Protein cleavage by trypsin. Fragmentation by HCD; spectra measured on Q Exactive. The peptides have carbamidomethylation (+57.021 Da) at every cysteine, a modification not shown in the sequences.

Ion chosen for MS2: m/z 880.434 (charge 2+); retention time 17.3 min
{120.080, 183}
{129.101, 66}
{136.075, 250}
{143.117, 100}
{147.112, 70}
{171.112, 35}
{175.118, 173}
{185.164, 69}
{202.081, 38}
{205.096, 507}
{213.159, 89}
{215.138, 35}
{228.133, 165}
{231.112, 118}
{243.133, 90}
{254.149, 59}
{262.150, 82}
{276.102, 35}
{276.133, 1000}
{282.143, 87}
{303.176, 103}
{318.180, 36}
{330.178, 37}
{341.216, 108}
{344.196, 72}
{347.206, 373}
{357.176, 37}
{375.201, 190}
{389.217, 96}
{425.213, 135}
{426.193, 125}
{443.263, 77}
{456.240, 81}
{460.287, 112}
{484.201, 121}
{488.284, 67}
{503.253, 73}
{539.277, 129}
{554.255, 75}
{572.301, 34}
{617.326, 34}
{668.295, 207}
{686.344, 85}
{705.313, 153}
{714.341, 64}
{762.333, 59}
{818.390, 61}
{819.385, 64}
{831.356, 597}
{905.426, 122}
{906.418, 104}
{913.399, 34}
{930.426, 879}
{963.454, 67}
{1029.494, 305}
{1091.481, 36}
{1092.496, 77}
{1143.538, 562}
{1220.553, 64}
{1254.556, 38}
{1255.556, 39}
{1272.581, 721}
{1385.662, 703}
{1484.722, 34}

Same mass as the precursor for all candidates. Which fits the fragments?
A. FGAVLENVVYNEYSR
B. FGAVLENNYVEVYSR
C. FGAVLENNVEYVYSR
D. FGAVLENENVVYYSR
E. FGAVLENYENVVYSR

A
Matching the b and y ions to the spectrum gives 17 for A, 13 for B, 13 for C, 13 for D and 13 for E.

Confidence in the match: confident, 99%
Marked peaks: y1 (175.118); y2 (262.150); y3 (425.213); y4 (554.255); y5 (668.295); y6 (831.356); y7 (930.426); y8 (1029.494); y9 (1143.538); y10 (1272.581); y11 (1385.662); y12 (1484.722); b2 (205.096); b3 (276.133); b4 (375.201); b5 (488.284); b6 (617.326); y7-NH3 (913.399); y10-NH3 (1255.556); b7-NH3 (714.341); a4 (347.206); a5 (460.287); internal AV-CO (143.117); internal AV (171.112); internal VL-CO (185.164); internal VL (213.159); internal LE-CO (215.138); internal GAV (228.133); internal LE (243.133); internal GAVL (341.216); internal LEN (357.176); internal VLEN (456.240); F immonium (120.080); Y immonium (136.075)